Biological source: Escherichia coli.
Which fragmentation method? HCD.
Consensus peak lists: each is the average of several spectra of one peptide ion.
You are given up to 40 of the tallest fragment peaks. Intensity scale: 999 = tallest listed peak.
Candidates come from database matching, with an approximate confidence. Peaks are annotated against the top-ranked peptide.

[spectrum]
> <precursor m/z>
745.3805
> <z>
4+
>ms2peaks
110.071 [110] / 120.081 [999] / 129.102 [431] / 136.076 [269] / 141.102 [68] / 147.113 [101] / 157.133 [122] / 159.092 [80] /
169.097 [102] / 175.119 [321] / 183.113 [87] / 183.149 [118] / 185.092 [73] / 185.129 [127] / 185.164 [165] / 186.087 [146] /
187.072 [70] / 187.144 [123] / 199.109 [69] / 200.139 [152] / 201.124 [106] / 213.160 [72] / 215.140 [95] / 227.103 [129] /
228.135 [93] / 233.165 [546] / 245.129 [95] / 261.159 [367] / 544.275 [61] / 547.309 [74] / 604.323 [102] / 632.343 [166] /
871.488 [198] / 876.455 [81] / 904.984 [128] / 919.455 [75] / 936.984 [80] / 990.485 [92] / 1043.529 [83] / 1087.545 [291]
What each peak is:
175.119  y1 +R
990.485  y8
1087.545  y9 +P
544.275  y9++
936.984  y16++
261.159  b2 +FL
904.984  y16-CH4SO++
233.165  a2
141.102  int. PA-CO
157.133  int. LA-CO
169.097  int. PA
185.129  int. LA
185.164  int. VL-CO
186.087  int. AN
199.109  int. PE-CO
200.139  int. AK
213.160  int. VL
227.103  int. PE
228.135  int. NL
120.081  imm. F
First choice: FLLANLN(+0.98)GFDPAKDM(+15.99)VKPEEMVVLDR, 50%; FLLAN(+0.98)LNGFDPAKDM(+15.99)VKPEEMVVLDR, 10%